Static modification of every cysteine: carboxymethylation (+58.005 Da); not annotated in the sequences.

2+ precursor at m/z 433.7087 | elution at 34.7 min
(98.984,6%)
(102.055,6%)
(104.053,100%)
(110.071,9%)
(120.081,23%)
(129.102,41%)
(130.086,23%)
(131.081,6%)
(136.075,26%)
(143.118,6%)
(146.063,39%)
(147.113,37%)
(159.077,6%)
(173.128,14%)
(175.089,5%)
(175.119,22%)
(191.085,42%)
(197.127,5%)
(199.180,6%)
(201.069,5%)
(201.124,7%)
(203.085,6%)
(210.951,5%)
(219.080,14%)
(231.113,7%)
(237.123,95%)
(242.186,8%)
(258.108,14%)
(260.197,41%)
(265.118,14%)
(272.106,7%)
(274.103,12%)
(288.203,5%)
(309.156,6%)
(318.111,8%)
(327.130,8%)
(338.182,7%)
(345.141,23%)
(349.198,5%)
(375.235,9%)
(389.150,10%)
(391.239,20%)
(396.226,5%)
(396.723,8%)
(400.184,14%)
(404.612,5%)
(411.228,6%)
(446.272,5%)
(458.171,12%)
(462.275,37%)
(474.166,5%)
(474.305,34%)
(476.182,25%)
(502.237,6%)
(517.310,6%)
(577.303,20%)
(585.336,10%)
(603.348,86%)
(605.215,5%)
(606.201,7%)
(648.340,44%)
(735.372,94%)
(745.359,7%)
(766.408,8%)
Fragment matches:
| m/z | ion |
|---|---|
| 147.11 | y1 +K |
| 260.20 | y2 +L |
| 391.24 | y3 +M |
| 462.28 | y4 +A |
| 577.30 | y5 +D |
| 648.34 | y6 +A |
| 735.37 | y7 +S |
| 219.08 | b2 +MS |
| 476.18 | b5 +ADA |
| 129.10 | y1-H2O |
| 130.09 | y1-NH3 |
| 242.19 | y2-H2O |
| 201.07 | b2-H2O |
| 272.11 | b3-H2O |
| 458.17 | b5-H2O |
| 191.09 | a2 |
| 131.08 | int(SA-CO) |
| 159.08 | int(SA) |
| 175.09 | int(AM-CO) |
| 203.09 | int(AM) |
| 258.11 | int(ADA) |
| 274.10 | int(SAD) |
| 318.11 | int(DAM) |
| 345.14 | int(SADA) |
| 389.15 | int(ADAM) |
| 104.05 | imm M |
Best candidate: MSADAMLK - 99%
Mods: none
Chemical formula: C35H63N9O12S2
Bond coverage: 7 of 7

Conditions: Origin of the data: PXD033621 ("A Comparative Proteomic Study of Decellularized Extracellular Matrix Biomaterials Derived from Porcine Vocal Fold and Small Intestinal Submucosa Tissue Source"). Species sampled: Sus scrofa. The study compares the proteomes of decellularized extracellular matrix (dECM) biomaterials from two porcine tissue sources. Native vocal fold tissue, vocal fold dECM, and a commercial small intestinal submucosa dECM were each analysed in six runs. Recorded for this sample: material: vocal fold; treatment: native (not decellularized). The peptides come from proteins digested with trypsin. MS/MS acquired on Orbitrap Fusion.